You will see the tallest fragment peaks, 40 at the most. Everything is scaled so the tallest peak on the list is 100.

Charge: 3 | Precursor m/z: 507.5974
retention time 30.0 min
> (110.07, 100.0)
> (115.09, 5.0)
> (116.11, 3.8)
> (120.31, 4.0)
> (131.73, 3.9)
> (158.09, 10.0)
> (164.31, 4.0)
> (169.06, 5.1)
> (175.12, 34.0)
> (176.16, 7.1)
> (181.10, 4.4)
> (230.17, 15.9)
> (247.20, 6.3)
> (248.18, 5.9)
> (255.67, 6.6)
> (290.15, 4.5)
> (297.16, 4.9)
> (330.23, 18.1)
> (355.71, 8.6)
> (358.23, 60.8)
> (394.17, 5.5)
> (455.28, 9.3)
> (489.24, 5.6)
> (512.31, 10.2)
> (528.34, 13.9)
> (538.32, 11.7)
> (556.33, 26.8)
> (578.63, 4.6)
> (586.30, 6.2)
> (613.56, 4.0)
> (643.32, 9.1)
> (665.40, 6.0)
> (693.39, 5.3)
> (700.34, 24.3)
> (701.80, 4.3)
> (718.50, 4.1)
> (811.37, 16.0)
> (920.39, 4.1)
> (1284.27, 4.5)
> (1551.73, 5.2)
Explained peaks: 110.07 -> H immonium, 158.09 -> y1-NH3, 175.12 -> y1, 230.17 -> whole tag, 290.15 -> y2, 297.16 -> internal PAQ, 330.23 -> a1, 358.23 -> b1, 455.28 -> b2, 489.24 -> y4, 528.34 -> a3, 538.32 -> b3-H2O, 556.33 -> b3, 586.30 -> y5, 643.32 -> y6, 665.40 -> a4, 693.39 -> b4, 700.34 -> y7, 811.37 -> y8-NH3
First choice: [+229.1629]-QPTHQGGPAQDR - very strong, 99%
Modified residues: a TMT 6/10/11-plex tag on the N-terminus
Share of listed intensity explained: 77%
Protein: Superkiller complex protein 2 (SKIC2, Q15477)
Organism: Homo sapiens
Precursor neutral mass: 1519.770 Da
Residues the ladder does not order: A9-Q10

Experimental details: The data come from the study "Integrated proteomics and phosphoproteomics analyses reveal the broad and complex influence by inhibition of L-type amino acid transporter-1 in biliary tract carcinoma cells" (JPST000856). The material is from Homo sapiens. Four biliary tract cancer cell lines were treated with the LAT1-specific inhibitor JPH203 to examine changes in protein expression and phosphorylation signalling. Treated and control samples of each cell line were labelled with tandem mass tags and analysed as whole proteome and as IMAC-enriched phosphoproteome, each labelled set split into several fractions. Sample conditions: strain: KKU-213; material: biliary tract cancer cells; extract: whole proteome. Digestion was done with trypsin. The experiment used Q Exactive as its mass spectrometer.